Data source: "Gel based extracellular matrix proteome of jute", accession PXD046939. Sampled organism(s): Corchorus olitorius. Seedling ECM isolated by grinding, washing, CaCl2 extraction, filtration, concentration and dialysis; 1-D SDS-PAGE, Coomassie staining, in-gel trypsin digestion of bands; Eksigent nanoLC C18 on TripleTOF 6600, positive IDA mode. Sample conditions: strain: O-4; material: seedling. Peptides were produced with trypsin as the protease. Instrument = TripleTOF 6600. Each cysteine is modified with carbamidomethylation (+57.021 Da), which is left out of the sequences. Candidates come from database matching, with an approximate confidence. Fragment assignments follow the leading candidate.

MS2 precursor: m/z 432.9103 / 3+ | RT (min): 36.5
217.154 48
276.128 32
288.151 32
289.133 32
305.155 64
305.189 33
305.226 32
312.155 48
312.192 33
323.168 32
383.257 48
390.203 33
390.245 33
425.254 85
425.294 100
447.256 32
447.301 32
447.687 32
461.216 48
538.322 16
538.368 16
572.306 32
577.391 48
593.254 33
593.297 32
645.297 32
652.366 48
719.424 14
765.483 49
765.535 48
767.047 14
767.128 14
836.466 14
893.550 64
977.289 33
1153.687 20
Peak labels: 425.254 y3, 538.322 y4, 652.366 y5, 765.483 y6, 893.550 y8, 447.256 y8^2, 461.216 b6, 276.128 FGA internal
Candidates, best first:
* AAGGFGALNIIHR (probable, 90%)
Mods: none | Elemental formula: C58H93N19O15 | Calculated monoisotopic mass: 1295.7099 Da | Error: -0.6 ppm | Backbone bonds with an ion: 6 of 12 | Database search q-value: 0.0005 | Species: Corchorus olitorius | Precursor neutral mass: 1295.709 Da